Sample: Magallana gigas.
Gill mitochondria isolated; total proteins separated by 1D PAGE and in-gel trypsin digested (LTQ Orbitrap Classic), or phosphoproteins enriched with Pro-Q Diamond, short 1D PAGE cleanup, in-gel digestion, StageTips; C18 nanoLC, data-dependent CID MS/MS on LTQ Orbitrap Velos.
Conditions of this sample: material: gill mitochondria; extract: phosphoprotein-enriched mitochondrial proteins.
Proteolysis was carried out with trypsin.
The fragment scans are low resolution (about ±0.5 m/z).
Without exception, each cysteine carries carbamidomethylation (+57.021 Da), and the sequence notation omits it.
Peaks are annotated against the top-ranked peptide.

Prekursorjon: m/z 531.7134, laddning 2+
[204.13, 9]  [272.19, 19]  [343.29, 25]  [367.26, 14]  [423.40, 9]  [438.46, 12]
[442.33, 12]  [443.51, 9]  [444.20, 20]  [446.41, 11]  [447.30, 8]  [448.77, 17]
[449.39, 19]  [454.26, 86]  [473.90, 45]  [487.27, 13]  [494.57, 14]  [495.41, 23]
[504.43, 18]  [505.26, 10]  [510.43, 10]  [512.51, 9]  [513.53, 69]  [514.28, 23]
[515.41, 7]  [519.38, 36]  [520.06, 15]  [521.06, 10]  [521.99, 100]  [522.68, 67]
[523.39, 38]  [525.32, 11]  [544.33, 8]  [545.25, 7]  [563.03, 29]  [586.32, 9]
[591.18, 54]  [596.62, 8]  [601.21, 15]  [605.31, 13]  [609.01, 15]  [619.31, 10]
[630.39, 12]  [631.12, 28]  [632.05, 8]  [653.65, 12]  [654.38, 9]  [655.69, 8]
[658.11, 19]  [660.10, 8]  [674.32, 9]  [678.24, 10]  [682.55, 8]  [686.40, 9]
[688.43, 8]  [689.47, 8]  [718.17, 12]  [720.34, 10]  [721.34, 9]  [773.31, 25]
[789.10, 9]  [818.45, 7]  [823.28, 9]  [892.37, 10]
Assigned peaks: y2 = 204.13, y3 = 367.26, y4 = 454.26, p-H2O++ = 522.68, b5-H2O = 591.18, y5 = 601.21, b5 = 609.01, y6 = 658.11, b6-H2O = 678.24, y7 = 773.31
Best hit: ECDGFSYGK
Probability correct: 99%
Lower-ranked matches: none close
Theoretical neutral mass: 1061.4124 Da | Precursor mass error: -0.2 ppm | Intensity explained: 26% | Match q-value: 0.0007 | Stretches of unproven order: E1-C2, G8-K9